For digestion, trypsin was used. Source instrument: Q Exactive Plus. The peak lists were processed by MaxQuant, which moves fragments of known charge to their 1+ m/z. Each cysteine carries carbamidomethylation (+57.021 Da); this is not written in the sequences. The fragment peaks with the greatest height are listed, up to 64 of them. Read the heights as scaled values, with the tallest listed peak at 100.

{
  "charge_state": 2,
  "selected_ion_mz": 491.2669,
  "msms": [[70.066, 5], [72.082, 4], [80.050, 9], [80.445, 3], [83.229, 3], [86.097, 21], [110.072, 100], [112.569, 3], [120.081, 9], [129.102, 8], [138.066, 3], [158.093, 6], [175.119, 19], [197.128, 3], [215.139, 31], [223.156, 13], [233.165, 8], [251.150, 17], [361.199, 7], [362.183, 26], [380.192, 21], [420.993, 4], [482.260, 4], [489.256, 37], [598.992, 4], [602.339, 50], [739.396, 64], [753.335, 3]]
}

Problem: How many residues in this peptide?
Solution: It contains 7 residues.

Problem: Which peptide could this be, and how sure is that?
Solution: ELHLQWR (prob. 99%)

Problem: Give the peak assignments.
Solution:
m/z 175.119: y1
m/z 361.199: y2
m/z 489.256: y3
m/z 602.339: y4
m/z 739.396: y5
m/z 380.192: b3
m/z 158.093: y1-NH3
m/z 362.183: b3-H2O
m/z 215.139: a2
m/z 482.260: p-H2O(2+)
m/z 223.156: internal LH-CO
m/z 251.150: internal LH
m/z 86.097: imm(L/I)
m/z 110.072: imm(H)

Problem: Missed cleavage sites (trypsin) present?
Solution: Count: 0.

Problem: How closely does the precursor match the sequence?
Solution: Calc. m/z 491.2669, error 0.0 ppm.